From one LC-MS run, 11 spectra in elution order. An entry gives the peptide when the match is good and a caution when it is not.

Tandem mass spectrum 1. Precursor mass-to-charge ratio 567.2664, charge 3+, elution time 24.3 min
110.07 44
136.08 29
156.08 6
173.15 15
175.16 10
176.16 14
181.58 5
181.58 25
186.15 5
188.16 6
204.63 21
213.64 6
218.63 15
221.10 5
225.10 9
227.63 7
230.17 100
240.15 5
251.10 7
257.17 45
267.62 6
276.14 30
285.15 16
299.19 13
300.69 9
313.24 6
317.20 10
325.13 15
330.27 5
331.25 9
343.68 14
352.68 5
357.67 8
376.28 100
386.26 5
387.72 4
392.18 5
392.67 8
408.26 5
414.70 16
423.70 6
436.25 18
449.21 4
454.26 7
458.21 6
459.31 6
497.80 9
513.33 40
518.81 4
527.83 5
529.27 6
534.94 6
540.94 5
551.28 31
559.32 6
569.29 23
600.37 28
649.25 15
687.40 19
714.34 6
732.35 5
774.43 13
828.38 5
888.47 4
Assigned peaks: 110.07 H immonium; 136.08 Y immonium; 218.63 b2-H3PO4++; 225.10 int(SH); 230.17 cleaved tag; 257.17 y2++; 267.62 b2++; 276.14 b3-H3PO4++; 300.69 y3++; 325.13 b3++; 357.67 b4-H3PO4++; 376.28 y1; 387.72 y5++; 414.70 b5-H3PO4++; 436.25 b2-H3PO4; 458.21 b6-H3PO4++; 513.33 y2; 551.28 b3-H3PO4; 600.37 y3; 649.25 b3; 687.40 y4; 714.34 b4-H3PO4; 774.43 y5; 828.38 b5-H3PO4; 888.47 y6
Proposed peptide: (tmt)-S(ph)HDYNSSSHK(tmt) 99%
Theoretical neutral mass: 1698.7769 Da
Observed mass: 1698.777 Da
Residues the ladder does not order: S1-H2

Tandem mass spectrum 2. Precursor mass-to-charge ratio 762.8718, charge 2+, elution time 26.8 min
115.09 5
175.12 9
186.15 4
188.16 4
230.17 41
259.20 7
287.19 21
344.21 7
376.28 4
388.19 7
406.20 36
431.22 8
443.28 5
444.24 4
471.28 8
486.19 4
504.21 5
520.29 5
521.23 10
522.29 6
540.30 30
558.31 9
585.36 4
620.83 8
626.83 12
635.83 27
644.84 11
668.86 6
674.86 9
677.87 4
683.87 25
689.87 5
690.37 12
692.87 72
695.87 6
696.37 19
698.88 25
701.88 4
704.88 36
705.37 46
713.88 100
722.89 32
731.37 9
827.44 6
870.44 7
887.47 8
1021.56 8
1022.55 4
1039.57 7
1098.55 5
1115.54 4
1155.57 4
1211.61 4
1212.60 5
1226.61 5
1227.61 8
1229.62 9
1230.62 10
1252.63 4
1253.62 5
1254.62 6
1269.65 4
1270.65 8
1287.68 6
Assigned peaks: 175.12 y1; 230.17 cleaved tag; 259.20 a1; 287.19 b1; 388.19 y4-H2O; 406.20 y4; 443.28 a3; 444.24 y8++; 471.28 b3; 504.21 y5-NH3; 521.23 y5; 540.30 b4-H3PO4; 626.83 b11-H3PO4++; 713.88 precursor-H3PO4++; 870.44 y8-NH3; 887.47 y8; 1021.56 b8-H3PO4
Proposed peptide: (tmt)-GPSS(ph)PLRDSSGR 98%
Theoretical neutral mass: 1523.7296 Da
Observed mass: 1523.729 Da
Residues the ladder does not order: P2-S3, P5-R7, S9-G11

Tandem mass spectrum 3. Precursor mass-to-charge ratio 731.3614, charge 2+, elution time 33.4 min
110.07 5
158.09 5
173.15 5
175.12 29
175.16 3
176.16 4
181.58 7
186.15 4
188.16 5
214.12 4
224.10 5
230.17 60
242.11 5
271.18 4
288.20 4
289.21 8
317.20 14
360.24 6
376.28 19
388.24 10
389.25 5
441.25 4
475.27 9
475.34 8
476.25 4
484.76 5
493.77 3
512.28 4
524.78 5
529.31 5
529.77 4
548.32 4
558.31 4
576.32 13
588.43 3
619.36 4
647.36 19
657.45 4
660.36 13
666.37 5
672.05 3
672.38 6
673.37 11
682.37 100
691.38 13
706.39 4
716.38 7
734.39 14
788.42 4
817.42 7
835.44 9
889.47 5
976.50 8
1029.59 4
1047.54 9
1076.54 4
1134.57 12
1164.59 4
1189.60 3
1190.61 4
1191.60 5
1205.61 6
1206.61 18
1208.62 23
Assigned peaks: 158.09 y1-NH3; 175.12 y1; 230.17 cleaved tag; 271.18 y2-NH3; 288.20 y2; 289.21 a1; 317.20 b1; 360.24 a2; 388.24 b2; 389.25 y3; 475.27 b3; 529.31 y5-H3PO4; 548.32 a4; 558.31 b4-H2O; 576.32 b4; 619.36 a5; 647.36 b5; 682.37 precursor-H3PO4++; 706.39 a6; 716.38 b6-H2O; 734.39 b6; 788.42 y8-H3PO4; 817.42 b7-H2O; 835.44 b7; 889.47 y9-H3PO4; 976.50 y10-H3PO4; 1047.54 y11-H3PO4; 1076.54 b10-H3PO4
Proposed peptide: (tmt)-SASTASTAS(ph)TLR 95%
Theoretical neutral mass: 1460.7075 Da
Observed mass: 1460.708 Da
Residues the ladder does not order: A8-S9

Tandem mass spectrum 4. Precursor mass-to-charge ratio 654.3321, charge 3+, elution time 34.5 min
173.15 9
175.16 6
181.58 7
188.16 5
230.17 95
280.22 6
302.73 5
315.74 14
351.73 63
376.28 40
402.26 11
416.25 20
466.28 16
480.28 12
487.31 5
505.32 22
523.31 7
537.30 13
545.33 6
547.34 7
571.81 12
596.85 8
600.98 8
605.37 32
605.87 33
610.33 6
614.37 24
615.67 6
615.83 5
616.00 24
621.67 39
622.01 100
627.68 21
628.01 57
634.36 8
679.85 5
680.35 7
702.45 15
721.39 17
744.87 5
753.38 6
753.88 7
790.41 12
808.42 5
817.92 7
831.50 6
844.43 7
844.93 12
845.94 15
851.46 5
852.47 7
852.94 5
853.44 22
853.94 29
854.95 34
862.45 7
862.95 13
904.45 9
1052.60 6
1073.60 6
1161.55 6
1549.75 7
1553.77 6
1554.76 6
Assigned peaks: 230.17 cleaved tag; 351.73 b2++; 376.28 y1; 416.25 b3++; 480.28 b4++; 487.31 y2-H2O; 505.32 y2; 537.30 b5++; 571.81 b6-H3PO4++; 621.67 precursor-H3PO4+++; 634.36 y3; 679.85 b8-H3PO4++; 680.35 b8-H3PO4++ M+1; 702.45 b2; 721.39 y4; 790.41 y5-H3PO4; 831.50 b3; 904.45 y6-H3PO4; 1073.60 b5; 1161.55 y8-H3PO4
Proposed peptide: (tmt)-K(tmt)DEQNS(ph)SEEK(tmt) 99%
Theoretical neutral mass: 1959.9759 Da
Observed mass: 1959.974 Da
Residues the ladder does not order: K1-D2

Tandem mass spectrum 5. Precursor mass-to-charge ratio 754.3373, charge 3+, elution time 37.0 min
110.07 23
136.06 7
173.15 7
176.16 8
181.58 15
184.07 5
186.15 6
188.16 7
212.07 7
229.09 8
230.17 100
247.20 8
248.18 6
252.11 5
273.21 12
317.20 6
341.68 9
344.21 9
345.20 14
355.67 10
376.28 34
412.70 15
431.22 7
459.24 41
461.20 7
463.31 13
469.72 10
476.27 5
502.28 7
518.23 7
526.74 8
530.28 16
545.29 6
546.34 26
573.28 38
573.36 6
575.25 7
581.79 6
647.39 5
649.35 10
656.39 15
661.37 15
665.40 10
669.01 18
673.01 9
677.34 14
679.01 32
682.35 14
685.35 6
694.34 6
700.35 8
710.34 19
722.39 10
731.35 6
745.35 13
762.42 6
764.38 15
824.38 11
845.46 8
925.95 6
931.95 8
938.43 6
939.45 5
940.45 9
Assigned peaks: 230.17 cleaved tag; 317.20 a1; 345.20 b1; 376.28 y1; 459.24 b2; 463.31 y2; 502.28 a3; 530.28 b3; 546.34 y3-CH4SO; 649.35 a4; 661.37 y4-CH4SO; 677.34 b4; 764.38 b5
Proposed peptide: (tmt)-DNAFSSSNRM(ox)T(ph)DM(ox)SK(tmt) 45%; else (tmt)-DNAFSS(ph)SNRM(ox)TDM(ox)SK(tmt) 25%; else (tmt)-DNAFSSS(ph)NRM(ox)TDM(ox)SK(tmt) 25%
Same sequence; the site is what is uncertain.
Observed mass: 2259.990 Da

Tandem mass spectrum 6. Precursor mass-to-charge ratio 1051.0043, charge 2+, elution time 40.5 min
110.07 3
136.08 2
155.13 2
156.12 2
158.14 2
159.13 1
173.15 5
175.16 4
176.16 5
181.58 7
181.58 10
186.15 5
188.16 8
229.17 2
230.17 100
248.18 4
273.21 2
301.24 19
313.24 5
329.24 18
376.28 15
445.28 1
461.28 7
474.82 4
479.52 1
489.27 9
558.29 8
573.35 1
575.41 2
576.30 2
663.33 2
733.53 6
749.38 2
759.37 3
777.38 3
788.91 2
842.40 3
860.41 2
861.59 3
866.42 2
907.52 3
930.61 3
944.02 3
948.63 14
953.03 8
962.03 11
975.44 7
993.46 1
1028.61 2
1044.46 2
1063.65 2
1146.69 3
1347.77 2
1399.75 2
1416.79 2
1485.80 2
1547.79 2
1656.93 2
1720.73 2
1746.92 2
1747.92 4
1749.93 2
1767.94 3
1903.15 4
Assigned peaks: 230.17 cleaved tag; 301.24 a1; 329.24 b1; 376.28 y1; 461.28 a2; 489.27 b2; 558.29 b3-H3PO4; 573.35 int(SQK(tmt)); 733.53 y2; 759.37 b5-H3PO4; 861.59 y3; 930.61 y4-H2O; 948.63 y4; 1063.65 y5; 1146.69 y6-H3PO4; 1347.77 y8-H3PO4
Proposed peptide: (tmt)-VC(cam)S(ph)SNT(ph)DSQK(tmt)K(tmt) 45%; else (tmt)-VC(cam)SSNT(ph)DS(ph)QK(tmt)K(tmt) 25%; else (tmt)-VC(cam)SS(ph)NT(ph)DSQK(tmt)K(tmt) 15%; else (tmt)-VC(cam)S(ph)SNTDS(ph)QK(tmt)K(tmt) 5%
Same sequence; the site is what is uncertain.
Observed mass: 2099.994 Da

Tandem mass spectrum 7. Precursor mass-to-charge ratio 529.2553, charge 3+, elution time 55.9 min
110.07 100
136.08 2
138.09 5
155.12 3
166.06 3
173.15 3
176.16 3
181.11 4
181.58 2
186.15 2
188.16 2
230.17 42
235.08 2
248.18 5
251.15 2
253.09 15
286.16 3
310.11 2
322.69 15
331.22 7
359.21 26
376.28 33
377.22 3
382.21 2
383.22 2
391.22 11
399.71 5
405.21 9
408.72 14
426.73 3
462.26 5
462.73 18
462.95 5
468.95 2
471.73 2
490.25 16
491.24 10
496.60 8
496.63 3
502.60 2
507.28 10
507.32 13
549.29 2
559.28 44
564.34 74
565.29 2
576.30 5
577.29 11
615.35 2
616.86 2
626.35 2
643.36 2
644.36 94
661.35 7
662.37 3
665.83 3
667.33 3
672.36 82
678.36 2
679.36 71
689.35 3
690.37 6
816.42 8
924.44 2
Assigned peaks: 110.07 H immonium; 230.17 cleaved tag; 251.15 int(IH); 253.09 int(HD); 310.11 int(HDG); 331.22 a1; 359.21 b1; 376.28 y1; 399.71 y5-H2O++; 405.21 b5-H3PO4++; 408.72 y5++; 462.26 a2; 462.73 b6-H3PO4++; 490.25 b2; 491.24 b7-H3PO4++; 496.60 precursor-H3PO4+++; 507.32 y2; 559.28 b3-H3PO4; 564.34 y3; 565.29 y8-H3PO4++; 661.35 y4-H2O; 672.36 b4-H3PO4; 679.36 y4; 816.42 y5; 924.44 b6-H3PO4
Proposed peptide: (tmt)-EMS(ph)IHDGMK(tmt) 99%
Theoretical neutral mass: 1584.7447 Da
Observed mass: 1584.744 Da
Residues the ladder does not order: S3-I4

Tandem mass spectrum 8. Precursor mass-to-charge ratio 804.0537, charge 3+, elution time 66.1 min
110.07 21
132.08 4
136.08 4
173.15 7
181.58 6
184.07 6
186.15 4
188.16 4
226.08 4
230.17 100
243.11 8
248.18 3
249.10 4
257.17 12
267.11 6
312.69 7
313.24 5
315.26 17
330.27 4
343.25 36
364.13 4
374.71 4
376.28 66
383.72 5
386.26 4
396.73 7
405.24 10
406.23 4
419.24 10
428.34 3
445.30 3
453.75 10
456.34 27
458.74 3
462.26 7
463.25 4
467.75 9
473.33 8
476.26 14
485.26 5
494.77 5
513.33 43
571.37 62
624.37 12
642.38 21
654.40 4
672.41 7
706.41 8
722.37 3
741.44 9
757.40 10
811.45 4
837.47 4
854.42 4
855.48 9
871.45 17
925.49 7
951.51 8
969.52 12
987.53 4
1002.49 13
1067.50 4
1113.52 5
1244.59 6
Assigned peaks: 110.07 H immonium; 230.17 cleaved tag; 243.11 int(NQ); 249.10 int(EH-H2O); 257.17 y2++; 267.11 int(EH); 312.69 y3-H2O++; 315.26 a1; 343.25 b1; 376.28 y1; 428.34 a2; 456.34 b2; 513.33 y2; 571.37 b3; 624.37 y3-H2O; 642.38 y3; 654.40 b4-H2O; 672.41 b4; 741.44 b5-H3PO4; 757.40 y4; 854.42 y5-NH3; 855.48 b6-H3PO4; 871.45 y5; 969.52 b7-H3PO4; 1002.49 y6; 1067.50 b7; 1113.52 y7-NH3; 1244.59 y8
Proposed peptide: (tmt)-IIDTS(ph)NNVNQMNDEHK(tmt) 95%
Theoretical neutral mass: 2409.1401 Da
Observed mass: 2409.139 Da
Residues the ladder does not order: S5-N7, N9-Q10

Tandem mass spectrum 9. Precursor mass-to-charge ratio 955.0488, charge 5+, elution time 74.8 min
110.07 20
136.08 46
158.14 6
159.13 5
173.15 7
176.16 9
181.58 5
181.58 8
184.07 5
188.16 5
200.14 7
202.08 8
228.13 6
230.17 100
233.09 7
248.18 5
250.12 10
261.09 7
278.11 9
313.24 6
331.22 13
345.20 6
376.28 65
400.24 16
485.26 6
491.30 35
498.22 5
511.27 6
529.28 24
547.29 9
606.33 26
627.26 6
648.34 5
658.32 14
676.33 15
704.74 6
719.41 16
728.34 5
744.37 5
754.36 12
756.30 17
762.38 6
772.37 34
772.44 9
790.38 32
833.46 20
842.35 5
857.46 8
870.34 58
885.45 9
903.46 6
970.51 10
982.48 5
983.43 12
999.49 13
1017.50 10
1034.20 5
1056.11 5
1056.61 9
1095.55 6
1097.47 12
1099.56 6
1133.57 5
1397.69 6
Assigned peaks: 110.07 H immonium; 136.08 Y immonium; 184.07 int(NS-H2O); 200.14 int(NI-CO); 202.08 int(NS); 228.13 int(NI); 230.17 cleaved tag; 250.12 int(NY-CO); 278.11 int(NY); 331.22 b1; 376.28 y1; 400.24 b2-H3PO4; 491.30 y2; 498.22 b2; 529.28 b3-H3PO4; 606.33 y3; 627.26 b3; 658.32 b4-H3PO4; 719.41 y4; 756.30 b4; 772.37 b5-H3PO4; 833.46 y5; 842.35 a5; 870.34 b5; 885.45 b6-H3PO4; 970.51 y6; 983.43 b6; 999.49 b7-H3PO4; 1056.11 y12-H3PO4++; 1056.61 y12-H3PO4++ M+1; 1097.47 b7; 1099.56 y7
Proposed peptide: (tmt)-TS(ph)EENINYNSNNSNENSVQDK(tmt)K(tmt)S(ph)VEEHNIDDK(tmt) 50%; else (tmt)-TS(ph)EENINYNS(ph)NNSNENSVQDK(tmt)K(tmt)SVEEHNIDDK(tmt) 10%; else (tmt)-TS(ph)EENINYNSNNS(ph)NENSVQDK(tmt)K(tmt)SVEEHNIDDK(tmt) 10%; else (tmt)-TS(ph)EENINYNSNNSNENS(ph)VQDK(tmt)K(tmt)SVEEHNIDDK(tmt) 10%
Same sequence; the site is what is uncertain.
Observed mass: 4770.208 Da

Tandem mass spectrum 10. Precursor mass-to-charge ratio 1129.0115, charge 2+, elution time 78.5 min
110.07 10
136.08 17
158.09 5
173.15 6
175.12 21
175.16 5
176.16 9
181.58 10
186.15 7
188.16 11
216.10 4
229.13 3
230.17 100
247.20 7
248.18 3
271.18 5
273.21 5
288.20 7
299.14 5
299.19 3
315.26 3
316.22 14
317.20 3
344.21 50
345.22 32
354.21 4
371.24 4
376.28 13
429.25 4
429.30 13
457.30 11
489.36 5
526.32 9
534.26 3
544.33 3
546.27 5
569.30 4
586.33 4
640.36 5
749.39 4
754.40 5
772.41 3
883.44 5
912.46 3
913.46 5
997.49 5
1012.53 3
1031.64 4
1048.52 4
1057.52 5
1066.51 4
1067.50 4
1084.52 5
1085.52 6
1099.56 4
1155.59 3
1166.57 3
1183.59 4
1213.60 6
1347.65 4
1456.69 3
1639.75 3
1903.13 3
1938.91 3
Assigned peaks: 136.08 Y immonium; 158.09 y1-NH3; 175.12 y1; 230.17 cleaved tag; 271.18 y2-NH3; 288.20 y2; 316.22 a1; 344.21 b1; 371.24 y3-CH4SO; 429.30 a2; 457.30 b2; 526.32 b3-H3PO4; 586.33 y5-CH4SO; 640.36 b4-H3PO4; 749.39 y6-CH4SO; 754.40 b5-H3PO4; 883.44 b6-H3PO4; 912.46 y7-CH4SO; 997.49 b7-H3PO4; 1057.52 y8-H2O; 1084.52 b8-H3PO4; 1085.52 b8-H3PO4 M+1; 1183.59 b9-H3PO4
Proposed peptide: (tmt)-NLS(ph)NNENSVYYNTM(ox)LR 90%; else (tmt)-NLSNNENS(ph)VYYNTM(ox)LR 5%
Same sequence; the site is what is uncertain.
Theoretical neutral mass: 2256.0085 Da
Observed mass: 2256.008 Da
Residues the ladder does not order: S3-M14

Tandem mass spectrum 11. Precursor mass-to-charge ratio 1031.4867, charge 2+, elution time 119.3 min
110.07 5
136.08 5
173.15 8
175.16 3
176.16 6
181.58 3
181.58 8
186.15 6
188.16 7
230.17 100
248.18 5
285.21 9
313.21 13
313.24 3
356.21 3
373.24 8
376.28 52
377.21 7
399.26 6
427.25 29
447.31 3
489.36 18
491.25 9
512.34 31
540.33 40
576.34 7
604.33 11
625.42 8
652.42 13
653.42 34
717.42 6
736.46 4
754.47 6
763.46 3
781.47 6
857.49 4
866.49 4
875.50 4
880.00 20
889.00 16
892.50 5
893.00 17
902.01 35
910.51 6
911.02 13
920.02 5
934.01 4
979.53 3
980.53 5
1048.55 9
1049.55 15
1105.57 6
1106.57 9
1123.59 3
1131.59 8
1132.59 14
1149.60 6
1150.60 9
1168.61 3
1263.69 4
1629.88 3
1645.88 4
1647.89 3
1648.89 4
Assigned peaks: 136.08 Y immonium; 230.17 cleaved tag; 376.28 y1; 377.21 b1; 427.25 b2-CH4SO; 489.36 y2; 491.25 b2; 540.33 b3-CH4SO; 576.34 a3; 604.33 b3; 652.42 y3; 653.42 b4-CH4SO; 717.42 b4; 763.46 y4-H2O; 781.47 y4; 892.50 y5-H2O; 910.51 y5; 979.53 y6-H3PO4
Proposed peptide: (tmt)-M(ox)NLIT(ph)SS(ph)EEYLK(tmt) 50%; else (tmt)-M(ox)NLITS(ph)S(ph)EEYLK(tmt) 30%; else (tmt)-M(ox)NLIT(ph)S(ph)SEEYLK(tmt) 20%
Same sequence; the site is what is uncertain.
Observed mass: 2060.959 Da

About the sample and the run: The sample was obtained from Plasmodium falciparum 3D7. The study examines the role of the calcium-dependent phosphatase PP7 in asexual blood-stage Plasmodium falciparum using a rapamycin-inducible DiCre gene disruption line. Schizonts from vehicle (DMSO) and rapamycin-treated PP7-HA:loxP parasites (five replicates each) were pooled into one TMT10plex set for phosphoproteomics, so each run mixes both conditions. Conditions of this sample: strain: 3D7 DiCre PP7-HA:loxP; material: schizonts (saponin-lysed parasite pellet); medium: RPMI 1640 with Albumax II in human erythrocytes; extract: SMOAC phosphopeptide enrichment, basic reversed-phase fractionation; tmt channels: vehicle (DMSO) vs rapamycin-induced PP7 disruption, 5 each; fraction: fraction 4. Proteins were subjected to digestion with trypsin. The measurements used Orbitrap Eclipse as the mass spectrometer and HCD for fragmentation.